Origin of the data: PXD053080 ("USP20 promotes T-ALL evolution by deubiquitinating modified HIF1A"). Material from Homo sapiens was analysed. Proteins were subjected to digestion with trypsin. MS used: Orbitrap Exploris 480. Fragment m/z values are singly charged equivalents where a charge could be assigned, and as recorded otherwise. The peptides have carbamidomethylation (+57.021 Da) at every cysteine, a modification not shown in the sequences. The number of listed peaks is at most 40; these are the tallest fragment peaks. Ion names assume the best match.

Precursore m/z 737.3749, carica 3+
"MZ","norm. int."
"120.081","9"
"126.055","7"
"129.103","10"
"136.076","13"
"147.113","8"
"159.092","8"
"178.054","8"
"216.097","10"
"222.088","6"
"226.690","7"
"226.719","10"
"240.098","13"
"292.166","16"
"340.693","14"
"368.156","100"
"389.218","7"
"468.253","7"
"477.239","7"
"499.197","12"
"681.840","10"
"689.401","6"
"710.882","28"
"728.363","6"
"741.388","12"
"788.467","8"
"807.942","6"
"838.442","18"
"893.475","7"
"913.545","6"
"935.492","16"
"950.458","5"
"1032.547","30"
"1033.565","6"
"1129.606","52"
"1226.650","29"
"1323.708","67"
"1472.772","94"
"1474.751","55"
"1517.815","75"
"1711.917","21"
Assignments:
* 147.113 = y1
* 741.388 = y9
* 838.442 = y10
* 935.492 = y11
* 468.253 = y11++
* 1032.547 = y12
* 1129.606 = y13
* 1226.650 = y14
* 1323.708 = y15
* 710.882 = y16++
* 1517.815 = y17
* 807.942 = y18++
* 1711.917 = y19
* 240.098 = b2
* 368.156 = b3
* 499.197 = b4
* 129.103 = y1-H2O
* 222.088 = b2-H2O
* 216.097 = internal-GGT
* 292.166 = internal-PPP
* 389.218 = internal-PPPP
Peptide: [-17.0265]-QQQMPPPPPPPPPPPPAGGTGGK (confidence 99%)
Modified residues: cyclisation to pyroglutamate on the N-terminus; Calculated monoisotopic mass: 2209.0990 Da; Explained intensity: 65%; Bond coverage: 14 of 22; Source protein: Insulin receptor substrate 4 (IRS4, O14654); Organism: Homo sapiens